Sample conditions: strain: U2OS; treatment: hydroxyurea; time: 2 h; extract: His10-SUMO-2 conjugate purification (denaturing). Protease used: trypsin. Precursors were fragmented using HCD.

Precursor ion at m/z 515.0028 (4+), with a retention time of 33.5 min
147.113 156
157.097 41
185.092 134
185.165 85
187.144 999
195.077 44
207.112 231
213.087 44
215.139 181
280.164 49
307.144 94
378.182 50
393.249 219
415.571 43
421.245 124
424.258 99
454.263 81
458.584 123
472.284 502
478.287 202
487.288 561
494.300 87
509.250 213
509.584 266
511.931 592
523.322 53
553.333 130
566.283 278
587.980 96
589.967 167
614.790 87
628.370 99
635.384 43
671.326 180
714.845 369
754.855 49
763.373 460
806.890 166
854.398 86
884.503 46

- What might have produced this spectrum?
  #1 TIETSPSLSRMPNQHAC[Carbamidomethyl]K, confident, 99%

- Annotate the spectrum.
  y(1) (147.113), internal-SP-CO (157.097), internal-SP (185.092), a(2) (187.144), b(2) (215.139), y(2) (307.144), y(3) (378.182), y(13)+++ (509.250), y(13)+++ isotope (509.584), y(10)++ (614.790), y(11)++ (671.326), y(12)++ (714.845), y(13)-NH3++ (754.855), y(13)++ (763.373), y(14)++ (806.890), y(7) (854.398)

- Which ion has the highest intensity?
  Ion: a(2). m/z: 187.144. Corresponds to the first 2 residues (TI), charge 1+, minus CO.

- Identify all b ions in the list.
  b2.

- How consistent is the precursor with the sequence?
  Using the theoretical m/z of 515.0030, one obtains an error of -0.4 ppm.

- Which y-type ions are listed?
  y1, y2, y3, y7, y10, y11, y12, y13 and y14.